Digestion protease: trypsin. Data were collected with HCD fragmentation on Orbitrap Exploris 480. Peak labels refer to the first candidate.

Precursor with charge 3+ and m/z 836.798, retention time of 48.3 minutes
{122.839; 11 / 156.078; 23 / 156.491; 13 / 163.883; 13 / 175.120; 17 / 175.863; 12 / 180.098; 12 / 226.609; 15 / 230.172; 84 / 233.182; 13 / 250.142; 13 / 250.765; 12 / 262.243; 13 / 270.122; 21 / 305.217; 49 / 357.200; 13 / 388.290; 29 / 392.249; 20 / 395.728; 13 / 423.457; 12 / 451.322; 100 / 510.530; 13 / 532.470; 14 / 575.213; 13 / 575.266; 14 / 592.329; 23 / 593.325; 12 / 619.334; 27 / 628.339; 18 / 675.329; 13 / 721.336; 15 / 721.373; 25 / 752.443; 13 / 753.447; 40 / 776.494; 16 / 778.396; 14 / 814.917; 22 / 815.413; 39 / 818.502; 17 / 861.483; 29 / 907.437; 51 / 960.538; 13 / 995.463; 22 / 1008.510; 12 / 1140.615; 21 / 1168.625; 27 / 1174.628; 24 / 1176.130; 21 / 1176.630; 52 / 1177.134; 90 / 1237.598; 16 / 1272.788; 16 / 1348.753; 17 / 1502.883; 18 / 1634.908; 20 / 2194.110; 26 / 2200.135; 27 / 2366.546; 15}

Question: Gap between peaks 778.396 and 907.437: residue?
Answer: Measured gap 129.041 versus residue mass 129.043: a match to glutamate (E).

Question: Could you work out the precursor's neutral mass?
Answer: By the relation M = (m/z − 1.00728) × 3, M is 2507.372 Da.

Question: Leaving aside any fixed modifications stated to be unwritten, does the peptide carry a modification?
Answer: Yes. What should be reported: a TMTpro tag on the N-terminus, a TMTpro tag on K11 and a TMTpro tag on K15.

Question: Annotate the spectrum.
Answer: 451.32 y1, 753.45 y4, 1272.79 y6, 1502.88 y8, 392.25 b1, 592.33 b3, 721.37 b4, 778.40 b5, 907.44 b6, 305.22 cleaved tag

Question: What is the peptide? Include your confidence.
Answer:
- (+304.21)-SAEEGEVTESK(+304.21)SSQK(+304.21) (0.99)

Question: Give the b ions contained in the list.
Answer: b1, b3, b4, b5 and b6.